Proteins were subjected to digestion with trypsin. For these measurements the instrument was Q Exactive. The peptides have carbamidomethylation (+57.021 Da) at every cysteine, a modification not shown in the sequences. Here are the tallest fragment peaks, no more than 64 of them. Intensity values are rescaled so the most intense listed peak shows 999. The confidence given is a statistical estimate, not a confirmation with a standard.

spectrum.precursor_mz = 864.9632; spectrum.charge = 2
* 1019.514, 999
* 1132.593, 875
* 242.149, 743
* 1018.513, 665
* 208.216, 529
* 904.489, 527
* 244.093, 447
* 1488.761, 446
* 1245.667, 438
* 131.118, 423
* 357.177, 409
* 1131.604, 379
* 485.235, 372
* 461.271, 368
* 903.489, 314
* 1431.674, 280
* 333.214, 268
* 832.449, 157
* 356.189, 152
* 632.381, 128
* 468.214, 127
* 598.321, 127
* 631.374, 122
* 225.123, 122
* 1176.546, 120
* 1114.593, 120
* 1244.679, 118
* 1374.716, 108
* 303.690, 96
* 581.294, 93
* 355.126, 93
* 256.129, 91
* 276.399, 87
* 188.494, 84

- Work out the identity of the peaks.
  333.214 (y3) | 461.271 (y5) | 631.374 (y7) | 832.449 (y9) | 903.489 (y10) | 1018.513 (y11) | 1131.604 (y12) | 1244.679 (y13) | 242.149 (b2) | 356.189 (b3) | 485.235 (b4) | 598.321 (b5) | 225.123 (b2-NH3) | 468.214 (b4-NH3) | 581.294 (b5-NH3) | 244.093 (int(NE)) | 357.177 (int(NEL))

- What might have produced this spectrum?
  LQNELLDASNGLGASVK
Reliability: firm, 99%
Also possible: nothing close

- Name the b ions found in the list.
  b2, b3, b4 and b5.